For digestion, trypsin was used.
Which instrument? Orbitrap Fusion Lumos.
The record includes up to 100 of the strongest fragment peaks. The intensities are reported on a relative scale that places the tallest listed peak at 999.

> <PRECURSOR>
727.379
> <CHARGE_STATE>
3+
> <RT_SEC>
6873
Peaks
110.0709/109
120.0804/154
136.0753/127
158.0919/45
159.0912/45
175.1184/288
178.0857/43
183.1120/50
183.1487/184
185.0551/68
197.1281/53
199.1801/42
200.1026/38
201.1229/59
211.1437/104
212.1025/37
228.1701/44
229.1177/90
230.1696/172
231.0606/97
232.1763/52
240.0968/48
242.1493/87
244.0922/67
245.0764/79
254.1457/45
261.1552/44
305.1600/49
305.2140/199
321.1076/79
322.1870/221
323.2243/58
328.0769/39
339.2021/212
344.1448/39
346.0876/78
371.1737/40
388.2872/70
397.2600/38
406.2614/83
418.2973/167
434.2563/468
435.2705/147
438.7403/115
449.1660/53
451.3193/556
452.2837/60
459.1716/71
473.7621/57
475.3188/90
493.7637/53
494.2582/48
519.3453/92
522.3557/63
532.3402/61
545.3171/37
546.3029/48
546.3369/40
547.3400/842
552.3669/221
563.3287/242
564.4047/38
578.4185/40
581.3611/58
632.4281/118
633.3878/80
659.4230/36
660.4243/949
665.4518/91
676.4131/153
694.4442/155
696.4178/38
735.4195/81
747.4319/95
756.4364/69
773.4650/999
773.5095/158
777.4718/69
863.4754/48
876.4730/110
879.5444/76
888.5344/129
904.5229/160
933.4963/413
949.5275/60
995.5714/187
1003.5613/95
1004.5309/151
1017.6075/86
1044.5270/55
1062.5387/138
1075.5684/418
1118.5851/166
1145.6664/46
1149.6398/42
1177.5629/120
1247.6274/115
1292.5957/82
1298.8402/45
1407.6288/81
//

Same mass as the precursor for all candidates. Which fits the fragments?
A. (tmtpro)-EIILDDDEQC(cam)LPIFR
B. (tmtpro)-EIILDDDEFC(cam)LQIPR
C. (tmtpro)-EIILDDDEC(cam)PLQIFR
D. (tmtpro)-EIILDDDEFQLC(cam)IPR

Option C. Number of matched b and y ions: 16 for A, 14 for B, 19 for C and 14 for D.

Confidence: near certain, 99%
Ion assignments: 120.0804 immonium F; 158.0919 y1-NH3; 175.1184 y1; 183.1487 internal PL-CO; 201.1229 internal LD-CO; 211.1437 internal PL; 229.1177 internal LD; 231.0606 internal DD; 242.1493 internal LQ; 245.0764 internal DE; 305.1600 y2-NH3; 305.2140 intact tag; 322.1870 y2; 339.2021 internal PLQ; 344.1448 internal LDD; 346.0876 internal DDD; 371.1737 internal C(cam)PL; 406.2614 a1; 434.2563 b1; 435.2705 y3; 452.2837 internal PLQI; 459.1716 internal LDDD; 519.3453 a2; 545.3171 y4-H2O; 546.3029 y4-NH3; 547.3400 b2; 563.3287 y4; 632.4281 a3; 660.4243 b3; 676.4131 y5; 756.4364 y6-NH3; 773.4650 y6; 773.5095 b4; 888.5344 b5; 933.4963 y7; 1003.5613 b6; 1044.5270 y8-H2O; 1062.5387 y8; 1118.5851 b7; 1177.5629 y9; 1247.6274 b8; 1292.5957 y10; 1407.6288 y11